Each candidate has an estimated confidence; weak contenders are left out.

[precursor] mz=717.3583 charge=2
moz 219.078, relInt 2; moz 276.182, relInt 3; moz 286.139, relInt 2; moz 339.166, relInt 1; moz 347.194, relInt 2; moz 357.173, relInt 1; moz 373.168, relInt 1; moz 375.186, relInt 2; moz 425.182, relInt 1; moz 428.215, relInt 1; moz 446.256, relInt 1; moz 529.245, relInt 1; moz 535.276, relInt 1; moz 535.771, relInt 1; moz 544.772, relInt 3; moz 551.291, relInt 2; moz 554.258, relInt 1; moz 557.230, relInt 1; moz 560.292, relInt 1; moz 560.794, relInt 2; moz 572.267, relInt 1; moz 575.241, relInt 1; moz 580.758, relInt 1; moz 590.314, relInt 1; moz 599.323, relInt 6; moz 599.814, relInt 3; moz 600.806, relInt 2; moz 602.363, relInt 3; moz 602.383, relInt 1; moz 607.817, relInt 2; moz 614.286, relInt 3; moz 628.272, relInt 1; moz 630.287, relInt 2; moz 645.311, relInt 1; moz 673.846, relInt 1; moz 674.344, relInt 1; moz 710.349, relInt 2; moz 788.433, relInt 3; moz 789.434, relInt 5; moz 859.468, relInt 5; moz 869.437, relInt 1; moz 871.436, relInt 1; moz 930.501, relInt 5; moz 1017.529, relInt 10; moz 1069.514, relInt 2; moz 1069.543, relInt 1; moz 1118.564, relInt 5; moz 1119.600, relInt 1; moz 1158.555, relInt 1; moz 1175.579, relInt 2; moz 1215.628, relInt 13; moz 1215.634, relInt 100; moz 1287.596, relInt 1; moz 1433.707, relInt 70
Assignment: SMPTSAAADRVAEK, 99%
Cleavages seen: 12 of 13
From protein: phosphoglucomutase (alpha-D-glucose-1,6-bisphosphate-dependent) (pgm, Q57FV8)
Protein positions: 321-334
Organism: Brucella abortus
Precursor neutral mass: 1432.702 Da
Assignments: 1215.634 y12 | 1433.707 parent | 1017.529 y10 | 599.323 y12-H2O++ | 930.501 y9 | 1118.564 y11 | 859.468 y8 | 602.363 y5 | 788.433 y7 | 599.814 y12-NH3++ | 286.139 int. PTS | 219.078 b2 | 1069.514 b11-H2O | 551.291 y11-NH3++ | 347.194 y3 | 428.215 int. PTSAA | 674.344 y13++ isotope | 575.241 b6 | 1287.596 b13 | 628.272 b7-H2O | 557.230 b6-H2O | 673.846 y13++ | 446.256 y4 | 1158.555 b12

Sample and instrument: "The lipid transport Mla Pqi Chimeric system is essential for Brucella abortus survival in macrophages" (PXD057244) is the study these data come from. Organism: Brucella abortus. Experimental condition: material: cell lysate; extract: Strep-tag affinity pull-down of MpcA (MagStrep XT beads). Enzymatic digestion was performed using trypsin. The experiment used timsTOF Pro as its mass spectrometer.